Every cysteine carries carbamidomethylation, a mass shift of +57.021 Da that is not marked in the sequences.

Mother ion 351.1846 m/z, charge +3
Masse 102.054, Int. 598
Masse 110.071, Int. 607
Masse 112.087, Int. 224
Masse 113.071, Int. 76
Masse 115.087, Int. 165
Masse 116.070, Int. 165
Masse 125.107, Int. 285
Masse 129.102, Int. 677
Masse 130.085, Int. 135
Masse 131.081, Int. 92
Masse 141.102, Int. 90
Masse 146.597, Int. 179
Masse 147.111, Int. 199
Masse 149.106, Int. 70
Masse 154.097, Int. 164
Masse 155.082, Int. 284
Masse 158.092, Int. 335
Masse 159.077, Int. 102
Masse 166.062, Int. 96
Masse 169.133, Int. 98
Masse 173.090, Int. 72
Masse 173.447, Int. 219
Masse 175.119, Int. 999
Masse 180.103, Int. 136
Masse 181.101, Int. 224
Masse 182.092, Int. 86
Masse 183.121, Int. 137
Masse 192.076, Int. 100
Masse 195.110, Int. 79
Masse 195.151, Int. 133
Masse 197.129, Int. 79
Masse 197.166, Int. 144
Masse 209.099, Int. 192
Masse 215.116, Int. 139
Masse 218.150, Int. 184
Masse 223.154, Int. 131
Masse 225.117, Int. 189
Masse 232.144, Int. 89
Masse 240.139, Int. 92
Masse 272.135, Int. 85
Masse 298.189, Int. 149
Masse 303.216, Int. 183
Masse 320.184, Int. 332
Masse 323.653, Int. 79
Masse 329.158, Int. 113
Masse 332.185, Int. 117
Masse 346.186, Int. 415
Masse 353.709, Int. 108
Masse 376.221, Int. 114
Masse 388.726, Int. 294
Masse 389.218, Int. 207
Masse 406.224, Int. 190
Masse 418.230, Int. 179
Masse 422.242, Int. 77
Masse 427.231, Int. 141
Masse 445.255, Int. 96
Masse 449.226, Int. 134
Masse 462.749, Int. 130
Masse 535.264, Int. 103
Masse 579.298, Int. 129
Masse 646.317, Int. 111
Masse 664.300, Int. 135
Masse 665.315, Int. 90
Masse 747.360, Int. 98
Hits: {"[+26.0157]-RHEASVGGGR": "more likely than not"}
Fragment assignments: 102.054 -> imm. E, 110.071 -> imm. H, 112.087 -> imm. R-NH3, 158.092 -> y1-NH3, 175.119 -> y1, 183.121 -> b1, 215.116 -> y2-NH3, 225.117 -> b3++, 232.144 -> y2, 272.135 -> y3-NH3, 320.184 -> b2, 329.158 -> y4-NH3, 346.186 -> y4, 445.255 -> y5, 449.226 -> b3

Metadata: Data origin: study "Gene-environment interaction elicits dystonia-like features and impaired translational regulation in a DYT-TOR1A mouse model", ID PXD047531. organism=Mus musculus. Experimental condition: material: cerebral cortex; treatment: naive (no nerve injury); fraction: 5. Proteolysis was carried out with trypsin. Fragmentation by HCD; spectra measured on Orbitrap Fusion.